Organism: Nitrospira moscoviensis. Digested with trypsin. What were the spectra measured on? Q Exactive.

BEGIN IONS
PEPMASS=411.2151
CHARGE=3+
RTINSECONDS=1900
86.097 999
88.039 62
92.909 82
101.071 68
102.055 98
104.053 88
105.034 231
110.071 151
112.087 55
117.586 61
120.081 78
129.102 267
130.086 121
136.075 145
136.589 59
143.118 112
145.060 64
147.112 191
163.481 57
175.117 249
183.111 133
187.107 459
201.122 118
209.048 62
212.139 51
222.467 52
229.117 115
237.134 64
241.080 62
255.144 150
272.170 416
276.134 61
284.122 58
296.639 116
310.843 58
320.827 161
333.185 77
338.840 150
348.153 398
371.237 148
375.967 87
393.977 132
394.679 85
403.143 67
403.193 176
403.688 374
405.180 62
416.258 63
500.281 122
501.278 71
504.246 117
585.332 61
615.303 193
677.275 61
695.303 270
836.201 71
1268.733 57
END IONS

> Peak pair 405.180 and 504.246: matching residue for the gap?
The match is valine (V): gap 99.066, residue mass 99.068.

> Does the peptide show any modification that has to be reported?
Yes - oxidation on M1.

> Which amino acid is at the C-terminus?
R (arginine).

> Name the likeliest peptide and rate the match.
M[Oxidation]KEVLDEVPR (prob. 99%)

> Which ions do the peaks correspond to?
ion	m/z
L/I immonium	86.097
D immonium	88.039
E immonium	102.055
M immonium	104.053
R-NH3 immonium	112.087
y2²⁺	136.589
y1	175.117
b2-CH4SO	212.139
y2-NH3	255.144
y2	272.170
b2	276.134
y3	371.237
b3	405.180
y4	500.281
b4	504.246
y5	615.303

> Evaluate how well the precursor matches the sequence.
Taking 411.2166 as the calculated m/z, the error equals -3.5 ppm.

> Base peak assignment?
The signal at m/z 86.097 corresponds to L/I immonium, namely the immonium ion of leucine or isoleucine.

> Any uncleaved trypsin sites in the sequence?
1 skipped, after K2.

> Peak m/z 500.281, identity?
What appears at m/z 500.281 is y4, namely the last 4 residues (EVPR), charge 1+.